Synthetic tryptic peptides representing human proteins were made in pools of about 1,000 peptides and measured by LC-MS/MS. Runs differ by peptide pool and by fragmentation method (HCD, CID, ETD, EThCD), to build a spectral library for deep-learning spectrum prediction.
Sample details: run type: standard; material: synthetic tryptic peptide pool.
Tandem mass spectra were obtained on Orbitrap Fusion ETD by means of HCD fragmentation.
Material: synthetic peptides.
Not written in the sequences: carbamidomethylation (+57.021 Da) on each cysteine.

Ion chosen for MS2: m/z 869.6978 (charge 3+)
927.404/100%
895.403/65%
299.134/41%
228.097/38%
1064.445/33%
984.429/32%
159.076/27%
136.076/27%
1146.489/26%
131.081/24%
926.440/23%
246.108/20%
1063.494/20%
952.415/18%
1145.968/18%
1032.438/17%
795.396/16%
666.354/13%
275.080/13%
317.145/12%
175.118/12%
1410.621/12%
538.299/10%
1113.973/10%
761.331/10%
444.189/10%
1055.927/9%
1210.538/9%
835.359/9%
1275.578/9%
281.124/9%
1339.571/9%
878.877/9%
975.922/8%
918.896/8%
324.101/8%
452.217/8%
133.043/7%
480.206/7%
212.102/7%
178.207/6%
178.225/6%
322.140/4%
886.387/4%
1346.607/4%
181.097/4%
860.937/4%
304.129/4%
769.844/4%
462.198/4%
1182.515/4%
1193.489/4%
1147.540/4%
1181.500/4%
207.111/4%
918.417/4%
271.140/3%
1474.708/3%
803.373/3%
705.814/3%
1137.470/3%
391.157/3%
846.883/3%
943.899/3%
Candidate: SASAYCNPSMQAEM(+15.99)HMEQSLYR (confidence 0.99)
Mods: oxidation on M14; Formula: C106H163N31O38S4; Mass error: +2.2 ppm; Intensity explained: 90%; Backbone bonds with an ion: 18 of 21; Residues the ladder does not order: S1-A2, S19-Y21
Fragment annotation:
927.404 → y15++
895.403 → y15-CH4SO++
299.134 → b4-H2O
228.097 → b3-H2O
1064.445 → y17++
984.429 → y16++
159.076 → b2
136.076 → immonium Y
131.081 → a2
926.440 → y7
246.108 → b3
1063.494 → y8
952.415 → y16-CH4SO++
1145.968 → y18++
1032.438 → y17-CH4SO++
795.396 → y6
666.354 → y5
275.080 → int(CN)
317.145 → b4
175.118 → y1
1410.621 → y11
538.299 → y4
1113.973 → y18-CH4SO++
761.331 → y12-NH3++
444.189 → int(PSMQ)
1055.927 → y17-NH3++
1210.538 → y9
835.359 → y13++
1275.578 → y10-CH4SO
1339.571 → y10
878.877 → y14++
975.922 → y16-NH3++
918.896 → y15-NH3++
324.101 → int(YC)
452.217 → a5
133.043 → immonium C(cam)
480.206 → b5
212.102 → int(NP)
322.140 → int(SAY)
1346.607 → y11-CH4SO
304.129 → int(SAY-H2O)
769.844 → y12++
462.198 → b5-H2O
1193.489 → y9-NH3
1181.500 → y19++
918.417 → y15-H2O++
803.373 → y13-CH4SO++
705.814 → y11++
1137.470 → y18-NH3++
846.883 → y14-CH4SO++